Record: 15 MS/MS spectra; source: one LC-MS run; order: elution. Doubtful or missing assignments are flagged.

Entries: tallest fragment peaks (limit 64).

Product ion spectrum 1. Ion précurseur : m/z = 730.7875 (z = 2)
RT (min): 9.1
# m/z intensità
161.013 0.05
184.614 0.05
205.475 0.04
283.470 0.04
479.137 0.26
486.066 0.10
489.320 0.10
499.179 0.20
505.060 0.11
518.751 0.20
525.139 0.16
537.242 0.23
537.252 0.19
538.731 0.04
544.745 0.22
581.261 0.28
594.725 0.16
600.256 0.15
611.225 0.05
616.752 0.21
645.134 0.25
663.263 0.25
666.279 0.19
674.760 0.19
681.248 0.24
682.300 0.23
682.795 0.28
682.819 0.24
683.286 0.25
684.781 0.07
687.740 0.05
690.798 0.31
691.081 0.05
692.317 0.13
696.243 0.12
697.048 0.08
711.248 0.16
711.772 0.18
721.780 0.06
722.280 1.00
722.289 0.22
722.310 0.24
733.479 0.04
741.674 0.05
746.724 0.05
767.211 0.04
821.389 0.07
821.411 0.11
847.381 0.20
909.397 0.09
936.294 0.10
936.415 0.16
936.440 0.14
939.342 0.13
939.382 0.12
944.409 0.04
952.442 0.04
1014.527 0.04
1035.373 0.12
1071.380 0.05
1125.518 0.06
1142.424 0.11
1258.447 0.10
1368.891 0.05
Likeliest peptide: Y[Phospho]GSHDGSSTVADGK
Confidence: fairly confident, 85%
Ion assignments:
821.39 y9
936.42 y10 +D
537.24 y11^2 +H
525.14 b4
1071.38 b10
1142.42 b11 +A
600.26 y13-H2O^2
721.78 prec-H2O^2
722.28 prec-NH3^2

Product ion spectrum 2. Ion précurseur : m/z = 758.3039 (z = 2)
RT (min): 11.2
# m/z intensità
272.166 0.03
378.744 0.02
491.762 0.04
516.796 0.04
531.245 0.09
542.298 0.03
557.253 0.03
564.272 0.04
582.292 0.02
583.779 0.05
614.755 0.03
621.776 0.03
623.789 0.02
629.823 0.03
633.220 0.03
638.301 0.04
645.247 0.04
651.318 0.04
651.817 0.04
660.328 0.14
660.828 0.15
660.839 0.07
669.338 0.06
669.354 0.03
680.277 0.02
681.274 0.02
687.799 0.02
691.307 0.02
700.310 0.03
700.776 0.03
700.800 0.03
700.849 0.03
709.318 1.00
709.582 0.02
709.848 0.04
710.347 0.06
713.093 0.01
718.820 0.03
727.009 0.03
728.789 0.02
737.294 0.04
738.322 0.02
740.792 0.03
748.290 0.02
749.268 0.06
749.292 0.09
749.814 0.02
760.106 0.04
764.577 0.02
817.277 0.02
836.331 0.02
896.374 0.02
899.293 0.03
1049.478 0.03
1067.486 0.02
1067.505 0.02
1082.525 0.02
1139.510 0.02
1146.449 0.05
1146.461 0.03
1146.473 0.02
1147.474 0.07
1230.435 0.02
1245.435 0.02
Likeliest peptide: ASES[Phospho]PARGPSGS[Phospho]PR
Confidence: leaning, 70%
Could also be: ASES[Phospho]PARGPS[Phospho]GSPR [doubtful, 10%]; AS[Phospho]ESPARGPSGS[Phospho]PR [doubtful, 5%]
Too few site-determining ions to place the modification firmly.
Ion assignments, taking the likeliest candidate:
680.28 y6
737.29 y7 +G
531.25 y10^2 +PAR
614.76 y11^2 +S[Phospho]
836.33 b8
582.29 y6-H3PO4
1146.46 b12-H3PO4
709.32 prec-H3PO4^2
749.29 prec-H2O^2

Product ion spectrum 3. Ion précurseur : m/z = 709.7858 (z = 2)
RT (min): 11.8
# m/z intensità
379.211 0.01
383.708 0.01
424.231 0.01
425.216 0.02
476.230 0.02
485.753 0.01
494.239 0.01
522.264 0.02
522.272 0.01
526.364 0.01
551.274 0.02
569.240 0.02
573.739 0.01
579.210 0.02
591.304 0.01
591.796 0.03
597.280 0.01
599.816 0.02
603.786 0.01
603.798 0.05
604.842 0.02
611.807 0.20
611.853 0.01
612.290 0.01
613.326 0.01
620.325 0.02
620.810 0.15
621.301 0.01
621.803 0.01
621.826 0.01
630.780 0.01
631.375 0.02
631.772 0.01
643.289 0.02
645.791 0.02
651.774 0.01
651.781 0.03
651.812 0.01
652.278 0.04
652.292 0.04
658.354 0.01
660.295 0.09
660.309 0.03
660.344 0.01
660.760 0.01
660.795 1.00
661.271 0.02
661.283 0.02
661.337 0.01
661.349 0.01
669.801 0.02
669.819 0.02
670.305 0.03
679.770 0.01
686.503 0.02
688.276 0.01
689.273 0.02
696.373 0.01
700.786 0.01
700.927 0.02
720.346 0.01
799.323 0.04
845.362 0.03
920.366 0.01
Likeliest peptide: S[Phospho]RYSRS[Phospho]PYSR
Confidence: tentative, 60%
Could also be: SRY[Phospho]SRS[Phospho]PYSR [doubtful, 20%]; SRYS[Phospho]RS[Phospho]PYSR [doubtful, 10%]
Too few site-determining ions to place the modification firmly.
Ion assignments, taking the likeliest candidate:
425.22 y3 +YSR
522.26 y4 +P
689.27 y5 +S[Phospho]
845.36 y6 +R
579.21 b8^2
476.23 b4-H3PO4
799.32 b6-H3PO4
573.74 b9-H3PO4^2
660.80 prec-H3PO4^2
700.79 prec-H2O^2

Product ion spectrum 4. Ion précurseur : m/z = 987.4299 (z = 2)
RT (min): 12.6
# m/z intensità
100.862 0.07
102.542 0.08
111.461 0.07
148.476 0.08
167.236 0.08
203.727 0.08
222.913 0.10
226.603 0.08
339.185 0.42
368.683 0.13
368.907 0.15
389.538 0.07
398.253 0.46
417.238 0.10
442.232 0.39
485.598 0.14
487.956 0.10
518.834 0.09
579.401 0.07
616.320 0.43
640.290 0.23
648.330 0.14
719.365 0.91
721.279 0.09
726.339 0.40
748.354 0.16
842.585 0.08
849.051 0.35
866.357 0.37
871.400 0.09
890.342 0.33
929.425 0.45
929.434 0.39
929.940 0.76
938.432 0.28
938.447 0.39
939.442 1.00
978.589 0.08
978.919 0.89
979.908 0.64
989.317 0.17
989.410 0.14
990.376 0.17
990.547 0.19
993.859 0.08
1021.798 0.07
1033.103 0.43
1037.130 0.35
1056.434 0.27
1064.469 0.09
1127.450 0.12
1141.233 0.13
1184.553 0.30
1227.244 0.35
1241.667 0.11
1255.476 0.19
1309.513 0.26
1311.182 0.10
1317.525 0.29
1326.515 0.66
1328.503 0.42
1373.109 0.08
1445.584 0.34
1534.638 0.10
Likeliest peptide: LEQASGASSS[Phospho]QEAGSSQAAK
Confidence: tentative, 50%
Could also be: LEQASGAS[Phospho]SSQEAGSSQAAK [doubtful, 20%]; LEQASGASS[Phospho]SQEAGSSQAAK [doubtful, 15%]
Too few site-determining ions to place the modification firmly.
Ion assignments, taking the likeliest candidate:
417.24 y4
648.33 y7 +GSS
719.37 y8 +A
1317.53 y13
1445.58 y15 +GA
866.36 y18^2 +QAS
442.23 b4
1255.48 b12
1326.52 b13 +A
640.29 b7-NH3
726.34 b8-H2O
938.43 prec-H3PO4^2
978.92 prec-NH3^2

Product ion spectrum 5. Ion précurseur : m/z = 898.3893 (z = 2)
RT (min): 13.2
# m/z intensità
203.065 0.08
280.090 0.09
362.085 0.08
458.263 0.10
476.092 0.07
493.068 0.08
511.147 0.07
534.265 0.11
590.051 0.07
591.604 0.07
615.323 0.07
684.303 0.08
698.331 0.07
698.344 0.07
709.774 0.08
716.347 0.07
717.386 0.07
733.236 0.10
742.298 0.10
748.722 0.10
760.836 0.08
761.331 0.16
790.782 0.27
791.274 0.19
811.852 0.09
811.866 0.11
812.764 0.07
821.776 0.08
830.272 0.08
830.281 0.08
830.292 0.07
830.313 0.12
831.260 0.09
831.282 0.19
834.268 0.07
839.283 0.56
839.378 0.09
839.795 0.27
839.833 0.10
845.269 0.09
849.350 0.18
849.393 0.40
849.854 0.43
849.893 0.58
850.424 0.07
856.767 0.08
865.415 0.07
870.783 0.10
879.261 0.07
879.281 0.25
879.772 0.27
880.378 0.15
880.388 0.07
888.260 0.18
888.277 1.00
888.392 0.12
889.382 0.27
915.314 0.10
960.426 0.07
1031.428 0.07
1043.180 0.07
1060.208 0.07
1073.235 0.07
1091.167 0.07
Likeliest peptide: SSTPGSPT[Phospho]HVSSGSNASR
Confidence: doubtful, 20%
Could also be: SSTPGSPTHVS[Phospho]SGSNASR [doubtful, 15%]; S[Phospho]STPGSPTHVSSGSNASR [doubtful, 10%]; SSTPGS[Phospho]PTHVSSGSNASR [doubtful, 10%]
Too few site-determining ions to place the modification firmly.
Ion assignments, taking the likeliest candidate:
534.27 y5
760.84 y15^2
1031.43 b10
849.39 prec-H3PO4^2
889.38 prec-H2O^2
849.89 prec-H3PO4^2 M+1

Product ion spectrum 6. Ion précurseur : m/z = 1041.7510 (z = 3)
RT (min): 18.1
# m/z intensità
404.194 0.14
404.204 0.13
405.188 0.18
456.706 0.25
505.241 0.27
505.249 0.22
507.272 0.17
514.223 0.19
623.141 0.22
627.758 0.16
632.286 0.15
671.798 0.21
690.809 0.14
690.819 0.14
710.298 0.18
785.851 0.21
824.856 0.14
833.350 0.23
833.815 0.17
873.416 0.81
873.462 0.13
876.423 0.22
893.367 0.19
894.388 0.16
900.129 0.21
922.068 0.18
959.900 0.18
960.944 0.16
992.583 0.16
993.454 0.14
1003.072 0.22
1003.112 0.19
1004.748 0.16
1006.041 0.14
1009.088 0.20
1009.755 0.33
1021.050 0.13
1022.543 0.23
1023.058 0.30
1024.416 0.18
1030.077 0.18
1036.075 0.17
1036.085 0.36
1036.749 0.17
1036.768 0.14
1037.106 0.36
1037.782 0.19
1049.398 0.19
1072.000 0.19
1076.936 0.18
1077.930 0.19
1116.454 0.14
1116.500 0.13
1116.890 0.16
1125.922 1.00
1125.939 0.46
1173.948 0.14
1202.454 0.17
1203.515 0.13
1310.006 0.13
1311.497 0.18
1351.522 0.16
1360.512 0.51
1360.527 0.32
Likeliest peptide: HSSNSSSGPVSSSSATQSS[Phospho]SSDVDSDATPC[Carbamidomethyl]K
Confidence: doubtful, 10%
Could also be: HSSNSSSGPVSSSSATQS[Phospho]SSSDVDSDATPC[Carbamidomethyl]K [doubtful, 10%]; HSSNSSSGPVSSSSATQSSS[Phospho]SDVDSDATPC[Carbamidomethyl]K [doubtful, 5%]; HSSNSSSGPVSSSSATQSSSS[Phospho]DVDSDATPC[Carbamidomethyl]K [doubtful, 5%]
Too few site-determining ions to place the modification firmly.
Ion assignments, taking the likeliest candidate:
404.19 y3 +PC[Carbamidomethyl]K
505.24 y4 +T
893.37 y8
514.22 b11^2
1310.01 b27^2
1360.53 b28^2 +T
785.85 b17-H2O^2
959.90 b21-H3PO4^2
1351.52 b28-H2O^2
1009.09 prec-H3PO4^3
1036.08 prec-NH3^3

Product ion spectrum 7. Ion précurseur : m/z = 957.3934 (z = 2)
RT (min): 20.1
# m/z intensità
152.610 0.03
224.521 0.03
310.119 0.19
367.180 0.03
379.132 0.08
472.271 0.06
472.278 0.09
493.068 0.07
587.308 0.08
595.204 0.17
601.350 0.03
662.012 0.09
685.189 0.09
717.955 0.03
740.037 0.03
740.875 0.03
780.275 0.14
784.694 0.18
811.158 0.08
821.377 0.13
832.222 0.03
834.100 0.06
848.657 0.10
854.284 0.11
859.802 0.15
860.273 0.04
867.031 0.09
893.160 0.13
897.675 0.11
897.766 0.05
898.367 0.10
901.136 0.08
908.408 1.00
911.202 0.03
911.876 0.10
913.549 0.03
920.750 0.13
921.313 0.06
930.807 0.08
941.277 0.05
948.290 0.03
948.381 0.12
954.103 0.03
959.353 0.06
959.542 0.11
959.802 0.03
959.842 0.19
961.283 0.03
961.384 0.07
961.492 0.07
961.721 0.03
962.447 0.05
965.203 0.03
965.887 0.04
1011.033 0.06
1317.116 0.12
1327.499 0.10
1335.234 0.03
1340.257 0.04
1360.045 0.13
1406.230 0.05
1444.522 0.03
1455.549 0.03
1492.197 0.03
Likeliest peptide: GSGGSS[Phospho]GDELREDDEPVK
Confidence: doubtful, 25%
Could also be: GSGGS[Phospho]SGDELREDDEPVK [doubtful, 20%]; GS[Phospho]GGSSGDELREDDEPVK [doubtful, 10%]
Too few site-determining ions to place the modification firmly.
Ion assignments, taking the likeliest candidate:
472.28 y4
587.31 y5 +D
685.19 b8
1327.50 b13
908.41 prec-H3PO4^2
948.38 prec-H2O^2

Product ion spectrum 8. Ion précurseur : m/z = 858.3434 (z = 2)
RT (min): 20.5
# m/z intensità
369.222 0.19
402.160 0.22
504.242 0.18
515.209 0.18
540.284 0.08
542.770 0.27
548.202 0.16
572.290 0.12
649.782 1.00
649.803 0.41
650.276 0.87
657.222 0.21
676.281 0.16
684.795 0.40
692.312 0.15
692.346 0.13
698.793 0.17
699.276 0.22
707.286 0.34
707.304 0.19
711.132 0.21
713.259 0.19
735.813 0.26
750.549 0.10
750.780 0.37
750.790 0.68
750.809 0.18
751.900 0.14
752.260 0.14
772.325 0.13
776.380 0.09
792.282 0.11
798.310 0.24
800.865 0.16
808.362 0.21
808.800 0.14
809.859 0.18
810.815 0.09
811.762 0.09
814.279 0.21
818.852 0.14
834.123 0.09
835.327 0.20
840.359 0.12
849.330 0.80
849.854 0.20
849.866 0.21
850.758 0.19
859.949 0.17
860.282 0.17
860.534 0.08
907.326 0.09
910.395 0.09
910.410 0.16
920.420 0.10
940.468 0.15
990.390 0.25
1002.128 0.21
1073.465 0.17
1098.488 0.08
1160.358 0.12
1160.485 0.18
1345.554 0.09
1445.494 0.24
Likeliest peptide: TNPY[Phospho]SYAM[Oxidation]STEEAR
Confidence: fairly confident, 85%
Ion assignments:
504.24 y4
692.31 y6 +ST
910.40 y8 +AM[Oxidation]
1073.47 y9 +Y
1160.49 y10 +S
750.79 y12^2 +PY[Phospho]
860.28 b7-NH3
849.33 prec-H2O^2

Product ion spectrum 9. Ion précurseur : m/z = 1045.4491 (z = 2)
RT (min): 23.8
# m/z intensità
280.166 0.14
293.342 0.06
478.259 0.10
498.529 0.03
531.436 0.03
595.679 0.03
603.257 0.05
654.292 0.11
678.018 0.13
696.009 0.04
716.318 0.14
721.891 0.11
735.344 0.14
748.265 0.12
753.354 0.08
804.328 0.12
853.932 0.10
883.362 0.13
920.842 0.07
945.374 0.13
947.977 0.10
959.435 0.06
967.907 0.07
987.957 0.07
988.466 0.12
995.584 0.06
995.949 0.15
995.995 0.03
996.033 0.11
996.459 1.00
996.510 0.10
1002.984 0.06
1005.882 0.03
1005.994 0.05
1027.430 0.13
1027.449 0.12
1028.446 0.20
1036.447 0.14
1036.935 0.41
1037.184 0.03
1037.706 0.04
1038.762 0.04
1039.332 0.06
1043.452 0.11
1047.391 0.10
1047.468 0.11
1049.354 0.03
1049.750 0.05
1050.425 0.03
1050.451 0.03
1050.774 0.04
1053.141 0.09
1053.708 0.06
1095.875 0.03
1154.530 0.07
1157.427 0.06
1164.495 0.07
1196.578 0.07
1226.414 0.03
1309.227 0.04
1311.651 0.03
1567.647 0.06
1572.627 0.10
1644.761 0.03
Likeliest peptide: STPSHGSVSSLNSTGS[Phospho]LS[Phospho]PK
Confidence: doubtful, 30%
Could also be: STPSHGSVSSLNS[Phospho]TGSLS[Phospho]PK [doubtful, 10%]; STPSHGSVSSLNST[Phospho]GSLS[Phospho]PK [doubtful, 5%]
Too few site-determining ions to place the modification firmly.
Ion assignments, taking the likeliest candidate:
748.27 y6
654.29 b7
753.35 b8 +V
1154.53 b12
735.34 b8-H2O
996.46 prec-H3PO4^2
1036.45 prec-H2O^2
1036.94 prec-NH3^2

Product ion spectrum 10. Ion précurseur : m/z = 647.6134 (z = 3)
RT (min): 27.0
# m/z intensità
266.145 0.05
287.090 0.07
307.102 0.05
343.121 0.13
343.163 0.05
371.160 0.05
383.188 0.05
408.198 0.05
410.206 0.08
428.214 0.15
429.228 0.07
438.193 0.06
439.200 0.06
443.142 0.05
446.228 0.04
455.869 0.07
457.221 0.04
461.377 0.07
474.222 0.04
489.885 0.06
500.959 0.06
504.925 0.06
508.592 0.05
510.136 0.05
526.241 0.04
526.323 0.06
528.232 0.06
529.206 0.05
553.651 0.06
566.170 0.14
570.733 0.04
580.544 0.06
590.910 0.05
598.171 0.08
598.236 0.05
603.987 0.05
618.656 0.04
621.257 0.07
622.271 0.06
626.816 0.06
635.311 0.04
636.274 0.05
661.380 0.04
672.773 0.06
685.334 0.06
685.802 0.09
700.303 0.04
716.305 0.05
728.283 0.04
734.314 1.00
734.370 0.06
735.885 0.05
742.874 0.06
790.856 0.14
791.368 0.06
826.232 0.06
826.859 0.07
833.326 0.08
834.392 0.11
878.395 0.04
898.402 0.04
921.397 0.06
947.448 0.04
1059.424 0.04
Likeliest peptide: EGSSIPELAHSDAY[Phospho]QTR
Confidence: fairly confident, 85%
Ion assignments:
833.33 y6
529.21 y8^2 +HS
621.26 y10^2 +LA
685.80 y11^2 +E
734.31 y12^2 +P
790.86 y13^2 +I
474.22 b5
700.30 b7 +PE
343.12 b4-H2O
635.31 int PELAHS

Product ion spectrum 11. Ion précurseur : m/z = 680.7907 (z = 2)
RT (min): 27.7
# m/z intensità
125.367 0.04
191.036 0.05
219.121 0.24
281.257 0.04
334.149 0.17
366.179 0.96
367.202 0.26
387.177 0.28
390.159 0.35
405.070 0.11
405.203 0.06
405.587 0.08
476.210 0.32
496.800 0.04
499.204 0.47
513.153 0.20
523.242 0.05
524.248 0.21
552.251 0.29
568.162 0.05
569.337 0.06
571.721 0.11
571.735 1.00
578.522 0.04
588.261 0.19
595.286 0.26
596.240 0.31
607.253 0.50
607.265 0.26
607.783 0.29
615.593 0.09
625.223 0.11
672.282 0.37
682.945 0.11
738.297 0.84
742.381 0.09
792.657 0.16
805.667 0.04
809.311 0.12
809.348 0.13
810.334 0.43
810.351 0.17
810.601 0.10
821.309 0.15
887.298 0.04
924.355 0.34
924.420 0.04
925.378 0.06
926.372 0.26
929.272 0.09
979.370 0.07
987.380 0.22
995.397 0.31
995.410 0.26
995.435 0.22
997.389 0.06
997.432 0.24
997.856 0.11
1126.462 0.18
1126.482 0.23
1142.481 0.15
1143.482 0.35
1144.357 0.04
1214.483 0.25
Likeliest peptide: FAFADAPNHY[Phospho]K
Confidence: confident, 99%
Ion assignments:
738.30 y5
809.35 y6 +A
924.36 y7 +D
995.40 y8 +A
1142.48 y9 +F
571.74 y9^2
607.25 y10^2 +A
366.18 b3 +FAF
552.25 b5 +AD
1214.48 b10
524.25 a5
672.28 prec-NH3^2

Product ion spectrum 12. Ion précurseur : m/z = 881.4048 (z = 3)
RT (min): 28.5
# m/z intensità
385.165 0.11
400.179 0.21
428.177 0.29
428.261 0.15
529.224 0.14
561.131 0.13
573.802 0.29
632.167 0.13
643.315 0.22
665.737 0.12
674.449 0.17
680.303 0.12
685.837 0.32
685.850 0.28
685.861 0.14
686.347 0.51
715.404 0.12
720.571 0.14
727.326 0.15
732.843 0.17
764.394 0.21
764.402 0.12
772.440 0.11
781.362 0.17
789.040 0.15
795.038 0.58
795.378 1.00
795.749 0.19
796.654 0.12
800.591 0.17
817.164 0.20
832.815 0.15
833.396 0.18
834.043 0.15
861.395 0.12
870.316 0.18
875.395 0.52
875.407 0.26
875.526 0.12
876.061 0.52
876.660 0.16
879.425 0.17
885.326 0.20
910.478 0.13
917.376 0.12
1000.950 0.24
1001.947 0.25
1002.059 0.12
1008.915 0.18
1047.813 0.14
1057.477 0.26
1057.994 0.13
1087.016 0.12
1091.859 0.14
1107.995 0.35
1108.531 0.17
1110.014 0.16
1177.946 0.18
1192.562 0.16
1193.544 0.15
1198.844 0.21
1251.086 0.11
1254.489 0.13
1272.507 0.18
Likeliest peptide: GSDPATLY[Phospho]GSSGVPEPHPGEPVQQR
Confidence: fairly confident, 90%
Ion assignments:
910.48 y8
685.85 y12^2
879.43 y17^2
1000.95 y18^2 +Y[Phospho]
1057.48 y19^2 +L
1108.00 y20^2 +T
795.04 y22^3 +PA
428.18 b5
529.22 b6 +T
885.33 b8 +LY[Phospho]
1272.51 b13
1254.49 b13-H2O
400.18 a5
875.40 prec-H2O^3
795.38 y22^3 M+1

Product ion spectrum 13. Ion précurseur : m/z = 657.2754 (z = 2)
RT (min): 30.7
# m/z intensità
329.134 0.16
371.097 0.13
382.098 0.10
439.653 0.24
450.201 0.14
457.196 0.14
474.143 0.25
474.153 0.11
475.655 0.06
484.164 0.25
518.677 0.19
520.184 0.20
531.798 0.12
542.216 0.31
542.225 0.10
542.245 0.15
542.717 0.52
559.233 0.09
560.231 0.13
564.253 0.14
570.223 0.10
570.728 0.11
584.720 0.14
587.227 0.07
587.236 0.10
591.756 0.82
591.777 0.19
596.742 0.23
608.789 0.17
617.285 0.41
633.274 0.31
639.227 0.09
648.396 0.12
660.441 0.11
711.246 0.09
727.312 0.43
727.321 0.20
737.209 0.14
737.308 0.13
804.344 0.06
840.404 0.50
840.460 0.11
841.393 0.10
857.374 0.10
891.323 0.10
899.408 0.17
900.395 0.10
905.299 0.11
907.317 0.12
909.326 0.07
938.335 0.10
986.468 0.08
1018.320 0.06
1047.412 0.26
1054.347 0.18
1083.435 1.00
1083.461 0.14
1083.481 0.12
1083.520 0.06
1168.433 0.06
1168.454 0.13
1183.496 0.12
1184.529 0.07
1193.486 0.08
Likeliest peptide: MVY[Phospho]IY[Phospho]HSLK
Confidence: fairly confident, 95%
Ion assignments:
727.32 y5
840.40 y6 +I
1083.44 y7 +Y[Phospho]
542.22 y7^2
591.76 y8^2 +V
474.14 b3 +MVY[Phospho]
587.23 b4 +I
484.16 b6^2 +Y[Phospho]H
1054.35 b7 +S
518.68 b7-H2O^2
559.23 a4
737.21 int Y[Phospho]IY[Phospho]H

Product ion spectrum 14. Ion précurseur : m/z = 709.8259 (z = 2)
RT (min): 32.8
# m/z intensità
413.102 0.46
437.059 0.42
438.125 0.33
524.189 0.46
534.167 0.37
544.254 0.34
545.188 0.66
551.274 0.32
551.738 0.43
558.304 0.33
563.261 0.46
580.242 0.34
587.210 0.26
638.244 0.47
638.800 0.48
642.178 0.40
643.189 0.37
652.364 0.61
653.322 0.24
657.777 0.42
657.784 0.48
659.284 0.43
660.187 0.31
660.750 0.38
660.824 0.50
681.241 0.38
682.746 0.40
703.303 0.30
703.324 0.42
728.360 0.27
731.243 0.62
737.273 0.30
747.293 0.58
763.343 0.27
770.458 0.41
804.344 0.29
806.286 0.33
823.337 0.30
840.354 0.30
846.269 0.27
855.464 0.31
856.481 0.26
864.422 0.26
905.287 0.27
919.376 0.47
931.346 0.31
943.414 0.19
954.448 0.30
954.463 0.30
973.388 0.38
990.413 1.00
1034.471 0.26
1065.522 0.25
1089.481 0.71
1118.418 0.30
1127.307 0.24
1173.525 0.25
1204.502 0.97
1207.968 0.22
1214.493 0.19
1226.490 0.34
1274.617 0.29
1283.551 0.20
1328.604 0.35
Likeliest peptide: TLDVDATY[Phospho]EIAK
Confidence: confident, 99%
Ion assignments:
703.30 y5
804.34 y6 +T
990.41 y8 +DA
1089.48 y9 +V
1204.50 y10 +D
544.25 b5
973.39 y8-NH3
660.82 prec-H3PO4^2

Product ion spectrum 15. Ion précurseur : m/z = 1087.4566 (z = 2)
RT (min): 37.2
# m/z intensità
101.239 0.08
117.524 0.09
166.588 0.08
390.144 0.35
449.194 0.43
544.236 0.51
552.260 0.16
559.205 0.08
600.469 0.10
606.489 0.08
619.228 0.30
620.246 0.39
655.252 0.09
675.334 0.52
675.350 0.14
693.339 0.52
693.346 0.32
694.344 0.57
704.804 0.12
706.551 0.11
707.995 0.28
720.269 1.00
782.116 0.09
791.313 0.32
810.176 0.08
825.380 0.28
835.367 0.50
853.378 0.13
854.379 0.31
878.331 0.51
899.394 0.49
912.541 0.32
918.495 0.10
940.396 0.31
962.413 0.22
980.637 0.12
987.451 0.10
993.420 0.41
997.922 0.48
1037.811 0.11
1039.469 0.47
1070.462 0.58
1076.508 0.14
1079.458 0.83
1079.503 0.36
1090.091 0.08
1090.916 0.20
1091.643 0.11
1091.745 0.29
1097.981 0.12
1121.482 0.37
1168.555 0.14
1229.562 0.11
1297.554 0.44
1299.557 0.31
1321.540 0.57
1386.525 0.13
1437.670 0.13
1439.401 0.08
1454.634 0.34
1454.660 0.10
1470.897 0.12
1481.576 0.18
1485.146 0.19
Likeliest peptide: YSESLLC[Carbamidomethyl]SNLESATY[Phospho]SNR
Confidence: confident, 99%
Ion assignments:
619.23 y4
720.27 y5 +T
791.31 y6 +A
878.33 y7 +S
1321.54 y11
1481.58 y12 +C[Carbamidomethyl]
854.38 y14^2 +LL
962.41 y16^2 +ES
693.35 b6
853.38 b7 +C[Carbamidomethyl]
940.40 b8 +S
1454.66 b13
675.33 b6-H2O
835.37 b7-H2O
825.38 a7

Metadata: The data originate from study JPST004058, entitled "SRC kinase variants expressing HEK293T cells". Sample organism: Homo sapiens. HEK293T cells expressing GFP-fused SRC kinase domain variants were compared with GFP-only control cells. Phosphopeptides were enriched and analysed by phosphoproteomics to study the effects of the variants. The sample: strain: HEK293T; material: cell lysate; extract: TiO2 phosphopeptide enrichment. Digestion was done with trypsin.